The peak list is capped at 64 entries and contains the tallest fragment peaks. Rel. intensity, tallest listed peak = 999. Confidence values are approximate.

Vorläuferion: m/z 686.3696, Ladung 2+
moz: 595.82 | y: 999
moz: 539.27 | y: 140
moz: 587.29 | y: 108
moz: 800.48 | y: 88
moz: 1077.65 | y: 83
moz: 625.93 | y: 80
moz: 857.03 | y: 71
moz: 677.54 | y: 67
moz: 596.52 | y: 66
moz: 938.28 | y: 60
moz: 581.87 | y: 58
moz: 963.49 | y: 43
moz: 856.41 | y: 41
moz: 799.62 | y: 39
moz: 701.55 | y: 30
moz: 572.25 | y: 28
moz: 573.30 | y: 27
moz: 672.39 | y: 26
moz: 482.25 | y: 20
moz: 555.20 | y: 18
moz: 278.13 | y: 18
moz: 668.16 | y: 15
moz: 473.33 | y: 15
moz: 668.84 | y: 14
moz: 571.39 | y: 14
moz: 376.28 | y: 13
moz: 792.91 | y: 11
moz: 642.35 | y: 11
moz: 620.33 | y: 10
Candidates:
#1 [TMT6plex]-DLTLQYNIY	0.90
Chemical formula: C61[13C]4H99N12[15N]O19
Theoretical neutral mass: 1370.7285 Da
Mass error: -2.8 ppm
Backbone bonds with an ion: 4 of 8
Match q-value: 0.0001
Measured neutral mass: 1370.725 Da
Peptide ends: one end was not made by the enzyme
Order not shown by the fragments: D1-L4, I8-Y9
Ion assignments: {"800.48": "b5+", "1077.65": "b7+", "677.54": "p-H2O++", "963.49": "b6+", "572.25": "y4+", "672.39": "b4+"}

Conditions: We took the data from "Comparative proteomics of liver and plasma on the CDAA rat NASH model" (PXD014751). The analysed material came from Rattus norvegicus. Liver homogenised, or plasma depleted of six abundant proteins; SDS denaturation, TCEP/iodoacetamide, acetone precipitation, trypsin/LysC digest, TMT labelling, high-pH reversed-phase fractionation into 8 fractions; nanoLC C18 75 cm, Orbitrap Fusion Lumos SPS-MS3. Sample details: strain: Han Wistar (RjHan:WI); time: 12 weeks on diet; diet: CDAA and CSAA animals mixed in one TMT plex. Cleavage enzyme: trypsin. MS/MS on Orbitrap Fusion Lumos, fragmentation by CID. Fragments were measured at unit resolution, so match them within 0.5 m/z.